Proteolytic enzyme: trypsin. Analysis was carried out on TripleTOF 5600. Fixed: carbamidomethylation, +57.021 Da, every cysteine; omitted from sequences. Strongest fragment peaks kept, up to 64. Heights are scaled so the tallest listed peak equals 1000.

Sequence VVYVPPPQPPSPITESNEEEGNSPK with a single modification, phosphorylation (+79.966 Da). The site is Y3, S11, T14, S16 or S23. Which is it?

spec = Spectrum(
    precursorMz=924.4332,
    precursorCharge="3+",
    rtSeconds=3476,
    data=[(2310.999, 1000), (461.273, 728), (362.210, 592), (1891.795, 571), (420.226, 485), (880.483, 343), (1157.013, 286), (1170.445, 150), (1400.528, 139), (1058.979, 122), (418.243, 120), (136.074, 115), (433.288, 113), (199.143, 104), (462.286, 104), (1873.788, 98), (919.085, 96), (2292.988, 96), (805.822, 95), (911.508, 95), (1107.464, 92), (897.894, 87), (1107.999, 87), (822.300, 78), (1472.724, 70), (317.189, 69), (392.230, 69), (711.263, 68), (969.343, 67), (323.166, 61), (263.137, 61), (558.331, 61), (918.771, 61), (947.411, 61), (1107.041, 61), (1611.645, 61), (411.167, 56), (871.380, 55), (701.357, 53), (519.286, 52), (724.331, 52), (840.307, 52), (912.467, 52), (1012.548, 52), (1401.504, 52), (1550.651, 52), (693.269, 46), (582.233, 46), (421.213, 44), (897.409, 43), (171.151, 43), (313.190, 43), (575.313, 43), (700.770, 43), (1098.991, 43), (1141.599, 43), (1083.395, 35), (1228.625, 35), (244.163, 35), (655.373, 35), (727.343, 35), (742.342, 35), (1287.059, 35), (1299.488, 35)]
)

Putting the modification on S23 matches y(3) at 411.167, y(6) at 711.263 and y(8) at 969.343; putting it on S16 does not. The modification must be on S23, not on T14, to fit y(6) at 711.263, y(8) at 969.343 and y(10) at 1170.445. Compatible with y(14) 2+ at 805.822, y(10) at 1170.445 and y(12) at 1400.528: S23. Not compatible: S11. Site assignment: S23 (VVYVPPPQPPSPITESNEEEGNS[Phospho]PK).

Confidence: 99%
What each peak is: 136.074 -> imm. Y, 171.151 -> a(2), 199.143 -> b(2), 244.163 -> y(2), 263.137 -> internal VY, 313.190 -> y(3)-H3PO4, 362.210 -> b(3), 411.167 -> y(3), 461.273 -> b(4), 558.331 -> b(5), 582.233 -> y(5), 655.373 -> b(6), 693.269 -> y(6)-H2O, 700.770 -> y(12) 2+, 711.263 -> y(6), 742.342 -> y(7)-H3PO4, 805.822 -> y(14) 2+, 822.300 -> y(7)-H2O, 840.307 -> y(7), 871.380 -> y(8)-H3PO4, 880.483 -> b(8), 897.409 -> y(17)-H3PO4 2+, 918.771 -> p-NH3 3+, 969.343 -> y(8), 1083.395 -> y(9), 1098.991 -> y(20)-NH3 2+, 1107.041 -> y(21)-H3PO4 2+, 1107.464 -> y(20) 2+, 1170.445 -> y(10), 1287.059 -> y(23) 2+, 1299.488 -> y(11), 1400.528 -> y(12), 1873.788 -> y(17)-H2O, 1891.795 -> y(17), 2292.988 -> y(21)-H2O, 2310.999 -> y(21)